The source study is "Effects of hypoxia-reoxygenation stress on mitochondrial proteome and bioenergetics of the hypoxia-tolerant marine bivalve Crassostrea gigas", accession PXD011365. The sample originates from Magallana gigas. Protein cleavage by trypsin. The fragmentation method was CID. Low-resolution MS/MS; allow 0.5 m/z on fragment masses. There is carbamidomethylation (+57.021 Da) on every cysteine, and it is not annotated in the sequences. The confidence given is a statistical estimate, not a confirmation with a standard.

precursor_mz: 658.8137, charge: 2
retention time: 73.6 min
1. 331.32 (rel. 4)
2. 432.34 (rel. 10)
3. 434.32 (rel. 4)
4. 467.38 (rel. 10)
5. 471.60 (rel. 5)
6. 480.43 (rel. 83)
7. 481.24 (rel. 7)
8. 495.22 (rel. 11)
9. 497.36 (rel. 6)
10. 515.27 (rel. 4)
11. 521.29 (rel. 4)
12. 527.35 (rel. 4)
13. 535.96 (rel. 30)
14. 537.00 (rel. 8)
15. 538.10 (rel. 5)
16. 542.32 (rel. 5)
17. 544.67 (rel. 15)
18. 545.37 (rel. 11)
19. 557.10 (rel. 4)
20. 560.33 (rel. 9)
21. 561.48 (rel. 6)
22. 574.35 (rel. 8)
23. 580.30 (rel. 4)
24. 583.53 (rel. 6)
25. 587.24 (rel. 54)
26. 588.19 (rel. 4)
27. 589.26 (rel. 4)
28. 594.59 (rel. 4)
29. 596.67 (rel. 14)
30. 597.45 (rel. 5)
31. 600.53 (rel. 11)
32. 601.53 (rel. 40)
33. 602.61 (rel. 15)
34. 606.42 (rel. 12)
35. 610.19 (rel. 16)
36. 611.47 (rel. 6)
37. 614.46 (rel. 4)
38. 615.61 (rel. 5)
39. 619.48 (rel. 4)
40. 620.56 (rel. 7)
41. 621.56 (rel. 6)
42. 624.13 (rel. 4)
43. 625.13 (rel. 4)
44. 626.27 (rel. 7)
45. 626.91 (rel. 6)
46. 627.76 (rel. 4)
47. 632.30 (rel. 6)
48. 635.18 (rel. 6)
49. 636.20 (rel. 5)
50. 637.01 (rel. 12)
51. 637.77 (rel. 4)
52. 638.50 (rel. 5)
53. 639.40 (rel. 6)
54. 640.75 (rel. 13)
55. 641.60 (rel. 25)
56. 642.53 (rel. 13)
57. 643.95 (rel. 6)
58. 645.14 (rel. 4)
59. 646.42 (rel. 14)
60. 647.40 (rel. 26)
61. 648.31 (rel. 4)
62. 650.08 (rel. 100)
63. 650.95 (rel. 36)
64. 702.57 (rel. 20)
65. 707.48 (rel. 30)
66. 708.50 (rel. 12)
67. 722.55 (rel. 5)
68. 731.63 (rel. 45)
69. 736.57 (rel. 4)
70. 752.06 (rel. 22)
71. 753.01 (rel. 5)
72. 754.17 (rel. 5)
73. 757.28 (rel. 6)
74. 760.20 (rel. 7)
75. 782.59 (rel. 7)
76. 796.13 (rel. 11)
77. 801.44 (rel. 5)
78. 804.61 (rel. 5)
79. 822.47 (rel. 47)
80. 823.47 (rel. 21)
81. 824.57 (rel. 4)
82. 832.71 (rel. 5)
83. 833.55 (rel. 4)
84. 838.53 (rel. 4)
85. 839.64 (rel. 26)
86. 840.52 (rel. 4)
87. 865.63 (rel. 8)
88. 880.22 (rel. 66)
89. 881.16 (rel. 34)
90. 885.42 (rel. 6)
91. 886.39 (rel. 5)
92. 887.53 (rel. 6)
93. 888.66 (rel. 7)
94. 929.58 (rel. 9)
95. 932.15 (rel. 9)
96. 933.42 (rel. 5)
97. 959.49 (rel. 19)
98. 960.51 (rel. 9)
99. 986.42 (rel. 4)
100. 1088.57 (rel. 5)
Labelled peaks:
| m/z | ion |
|---|---|
| 650.08 | precursor-H2O(2+) |
| 480.43 | y8(2+) |
| 822.47 | y7 |
| 601.53 | y10(2+) |
| 707.48 | y6 |
| 823.47 | y7 13C |
| 959.49 | y8 |
| 610.19 | b5 |
| 708.50 | y6 13C |
| 495.22 | b4 |
| 467.38 | a4 |
| 432.34 | y4 |
| 960.51 | y8 13C |
| 560.33 | y5 |
| 757.28 | b6 |
| 885.42 | b7 |
| 1088.57 | y9 |
| 542.32 | y5-H2O |
| 331.32 | y3 |
| 986.42 | b8 |
Shortlist: {"DLEHDFQTGVR": "very high"}
Chemical formula: C56H85N17O20; Matched intensity: 35%; Cleavages seen: 8 of 10; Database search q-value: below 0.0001; Neutral mass: 1315.613 Da; Order not fixed by the main ion series: G9-R11